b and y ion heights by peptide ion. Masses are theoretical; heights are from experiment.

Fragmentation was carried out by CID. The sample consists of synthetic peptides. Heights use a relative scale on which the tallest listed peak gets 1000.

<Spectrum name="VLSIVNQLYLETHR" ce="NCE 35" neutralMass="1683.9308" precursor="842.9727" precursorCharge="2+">
<mzs>300.192 312.178 413.226 413.276 466.253 512.344 530.283 542.268 587.304 626.387 636.838 655.352 693.380 736.896 754.446 793.438 818.416 867.530 931.500 1030.593 1059.558 1143.677 1173.601 1272.670 1272.720 1373.767 1385.754 1472.786 1510.826 1585.870</mzs>
<intensities>85 90 399 399 13 57 13 519 61 44 118 642 246 603 93 133 921 72 567 70 328 76 1000 559 559 14 37 97 55 1</intensities>
<ion>"b3" "y2" "y3" "b4" "y7 2+" "b5" "y8 2+" "y4" "y9 2+" "b6" "y10 2+" "y5" "y11 2+" "y12 2+" "b7" "y13 2+" "y6" "b8" "y7" "b9" "y8" "b10" "y9" "y10" "b11" "b12" "y11" "y12" "b13" "y13"</ion>
</Spectrum>

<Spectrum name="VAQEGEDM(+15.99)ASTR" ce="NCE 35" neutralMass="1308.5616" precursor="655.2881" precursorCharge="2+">
<mzs>276.167 299.171 348.653 363.199 413.174 428.214 434.236 441.685 485.235 506.206 570.235 581.271 605.754 614.278 696.298 729.305 825.341 876.340 882.362 947.378 1011.405 1034.410 1135.457 1139.463 1210.500</mzs>
<intensities>112 106 1 285 6 201 168 29 55 15 1000 222 345 147 331 107 184 77 870 195 569 104 50 64 8</intensities>
<ion>"y2" "b3" "y6 2+" "y3" "y7 2+" "b4" "y4" "y8 2+" "b5" "y9 2+" "y10 2+" "y5" "y11 2+" "b6" "y6" "b7" "y7" "b8" "y8" "b9" "y9" "b10" "b11" "y10" "y11"</ion>
</Spectrum>

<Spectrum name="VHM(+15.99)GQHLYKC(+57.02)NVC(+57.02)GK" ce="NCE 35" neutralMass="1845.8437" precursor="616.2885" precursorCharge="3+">
<mzs>192.589 204.134 221.099 232.120 237.135 285.129 289.142 353.658 364.165 369.157 384.170 410.200 433.205 441.191 463.233 491.732 514.736 555.779 569.250 571.278 577.276 635.795 639.808 706.309 732.348 737.307 742.350 805.865 819.393 822.366 850.876 865.402 874.395 982.456 1028.465 1110.551 1141.549 1384.625</mzs>
<intensities>1 18 16 21 183 3 5 19 54 21 46 57 32 21 13 58 65 45 62 148 79 12 49 48 297 116 59 1000 48 59 71 68 60 47 70 1 16 1</intensities>
<ion>"b3 2+" "y2" "b4 2+" "y4 2+" "b2" "b5 2+" "y5 2+" "b6 2+" "y3" "y6 2+" "b3" "b7 2+" "y7 2+" "b4" "y4" "b8 2+" "y8 2+" "b9 2+" "b5" "y9 2+" "y5" "b10 2+" "y10 2+" "b6" "y12 2+" "y6" "b12 2+" "y13 2+" "b7" "b13 2+" "b14 2+" "y7" "y14 2+" "b8" "y8" "b9" "y9" "b11"</ion>
</Spectrum>

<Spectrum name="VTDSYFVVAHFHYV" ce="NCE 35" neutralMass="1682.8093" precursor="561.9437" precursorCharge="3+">
<mzs>201.123 281.150 283.142 316.150 387.190 403.182 418.208 436.724 486.259 565.277 566.246 641.324 684.840 702.336 702.341 713.314 742.354 773.373 783.872 792.878 812.383 872.441 911.451 971.510 1118.578 1119.547 1368.674</mzs>
<intensities>44 13 1 5 10 13 8 10 15 3 1 49 69 32 32 6 1000 11 125 403 3 10 3 3 1 2 1</intensities>
<ion>"b2" "y2" "y4 2+" "b3" "y6 2+" "b4" "y3" "y7 2+" "y8 2+" "y4" "b5" "y10 2+" "y11 2+" "y5" "b12 2+" "b6" "y12 2+" "y6" "b13 2+" "y13 2+" "b7" "y7" "b8" "y8" "y9" "b10" "y11"</ion>
</Spectrum>

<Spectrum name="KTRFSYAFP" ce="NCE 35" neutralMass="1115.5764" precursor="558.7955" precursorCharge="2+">
<mzs>230.150 263.139 267.163 334.176 386.251 392.211 427.730 444.224 494.748 497.239 501.264 533.319 584.271 620.352 731.340 783.415 854.452 887.441 988.489 1001.520</mzs>
<intensities>3 38 3 4 13 10 37 20 17 11 1000 32 5 12 15 20 74 10 23 161</intensities>
<ion>"b2" "y2" "b4 2+" "y3" "b3" "b6 2+" "b7 2+" "y7 2+" "y8 2+" "y4" "b8 2+" "b4" "y5" "b5" "y6" "b6" "b7" "y7" "y8" "b8"</ion>
</Spectrum>

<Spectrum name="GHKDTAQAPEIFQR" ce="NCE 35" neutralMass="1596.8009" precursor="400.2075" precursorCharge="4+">
<mzs>146.741 152.092 175.119 195.088 204.103 219.608 225.627 246.789 270.132 270.468 282.169 302.819 303.178 305.651 323.183 345.833 369.680 405.199 432.551 438.210 450.246 453.725 468.581 475.237 494.764 514.267 518.246 530.283 539.257 563.330 574.788 610.294 648.323 692.373 702.367 712.352 738.353 809.390</mzs>
<intensities>8 4 27 2 6 1 340 1 5 5 153 267 267 4 15 210 30 58 31 7 643 48 13 11 12 20 1000 1 6 103 467 2 11 2 22 2 2 3</intensities>
<ion>"b4 3+" "y2 2+" "y1" "b2" "b6 3+" "b4 2+" "y3 2+" "b7 3+" "b5 2+" "b8 3+" "y4 2+" "b9 3+" "y2" "b6 2+" "b3" "b10 3+" "b7 2+" "b8 2+" "b12 3+" "b4" "y3" "b9 2+" "y12 3+" "b13 3+" "y8 2+" "y13 3+" "b10 2+" "y9 2+" "b5" "y4" "b11 2+" "b6" "b12 2+" "y5" "y12 2+" "b13 2+" "b7" "b8"</ion>
</Spectrum>